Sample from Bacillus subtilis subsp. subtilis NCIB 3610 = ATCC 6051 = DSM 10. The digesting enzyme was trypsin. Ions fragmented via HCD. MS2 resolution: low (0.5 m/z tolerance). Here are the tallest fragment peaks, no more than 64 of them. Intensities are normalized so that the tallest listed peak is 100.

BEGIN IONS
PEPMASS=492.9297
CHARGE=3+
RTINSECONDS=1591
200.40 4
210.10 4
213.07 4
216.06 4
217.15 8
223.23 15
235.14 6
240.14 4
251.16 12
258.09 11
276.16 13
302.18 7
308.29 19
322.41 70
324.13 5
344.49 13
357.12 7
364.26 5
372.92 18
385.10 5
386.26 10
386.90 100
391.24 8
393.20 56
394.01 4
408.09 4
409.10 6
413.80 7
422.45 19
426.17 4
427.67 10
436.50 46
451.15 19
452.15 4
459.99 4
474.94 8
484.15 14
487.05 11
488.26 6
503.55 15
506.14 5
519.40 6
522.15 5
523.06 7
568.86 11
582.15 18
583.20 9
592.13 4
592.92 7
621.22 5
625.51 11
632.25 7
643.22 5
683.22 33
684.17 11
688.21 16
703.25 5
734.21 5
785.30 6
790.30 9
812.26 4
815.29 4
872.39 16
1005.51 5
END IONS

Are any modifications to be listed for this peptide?
Modifications to report: none.

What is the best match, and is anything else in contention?
1. QVLMSQSALKDEK | 99%

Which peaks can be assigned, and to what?
| m/z | ion |
|---|---|
| 276.16 | y2 |
| 391.24 | y3 |
| 519.40 | y4 |
| 632.25 | y5 |
| 703.25 | y6 |
| 790.30 | y7 |
| 459.99 | y8²⁺ |
| 1005.51 | y9 |
| 503.55 | y9²⁺ |
| 568.86 | y10²⁺ |
| 625.51 | y11²⁺ |
| 344.49 | b6²⁺ |
| 258.09 | y2-H2O |
| 210.10 | b2-H2O |
| 487.05 | precursor-H2O³⁺ |

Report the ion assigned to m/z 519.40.
m/z 519.40: y4, the last 4 residues (KDEK), charge 1+.